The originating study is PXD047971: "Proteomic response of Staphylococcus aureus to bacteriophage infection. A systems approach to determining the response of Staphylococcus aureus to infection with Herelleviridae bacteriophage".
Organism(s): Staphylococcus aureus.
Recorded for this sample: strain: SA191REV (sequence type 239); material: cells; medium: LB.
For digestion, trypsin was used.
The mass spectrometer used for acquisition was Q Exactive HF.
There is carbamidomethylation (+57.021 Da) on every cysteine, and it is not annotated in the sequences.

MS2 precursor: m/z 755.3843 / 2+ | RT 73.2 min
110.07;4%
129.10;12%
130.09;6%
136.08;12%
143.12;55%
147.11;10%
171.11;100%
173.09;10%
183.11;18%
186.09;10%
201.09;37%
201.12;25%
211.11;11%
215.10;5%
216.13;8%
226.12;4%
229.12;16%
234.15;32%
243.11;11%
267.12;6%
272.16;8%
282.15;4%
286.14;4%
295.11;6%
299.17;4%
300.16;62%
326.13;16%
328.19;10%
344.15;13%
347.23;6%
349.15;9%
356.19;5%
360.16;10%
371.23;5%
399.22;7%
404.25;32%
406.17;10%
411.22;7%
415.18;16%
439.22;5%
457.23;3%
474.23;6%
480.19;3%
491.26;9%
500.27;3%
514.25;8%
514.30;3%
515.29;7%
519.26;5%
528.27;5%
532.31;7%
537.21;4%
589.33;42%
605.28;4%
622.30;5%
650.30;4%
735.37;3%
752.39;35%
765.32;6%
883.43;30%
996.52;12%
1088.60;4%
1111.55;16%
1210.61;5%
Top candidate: VAEVDIMYGQGISK
ID confidence: 0.99
PTMs: none
Bonds covered: 12 of 13
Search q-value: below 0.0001
Observed mass: 1508.754 Da
Order taken from the database: V1-A2
Annotated peaks: 147.11 y1, 234.15 y2, 347.23 y3, 404.25 y4, 532.31 y5, 589.33 y6, 752.39 y7, 883.43 y8, 996.52 y9, 1111.55 y10, 1210.61 y11, 171.11 b2, 300.16 b3, 399.22 b4, 514.25 b5, 129.10 y1-H2O, 130.09 y1-NH3, 216.13 y2-H2O, 514.30 y5-H2O, 515.29 y5-NH3, 735.37 y7-NH3, 282.15 b3-H2O, 143.12 a2, 272.16 a3, 371.23 a4, 173.09 AE-CO internal, 183.11 IS-H2O internal, 186.09 GQ internal, 201.09 AE internal, 201.12 IS internal, 211.11 EV-H2O internal, 215.10 VD internal, 229.12 EV internal, 243.11 GQG internal, 267.12 MY-CO internal, 295.11 MY internal, 299.17 QGI internal, 326.13 EVD-H2O internal, 328.19 VDI internal, 344.15 EVD internal, 349.15 YGQ internal, 356.19 GQGI internal, 360.16 DIM internal, 406.17 YGQG internal, 415.18 AEVD internal, 457.23 EVDI internal, 480.19 MYGQ internal, 136.08 imm. Y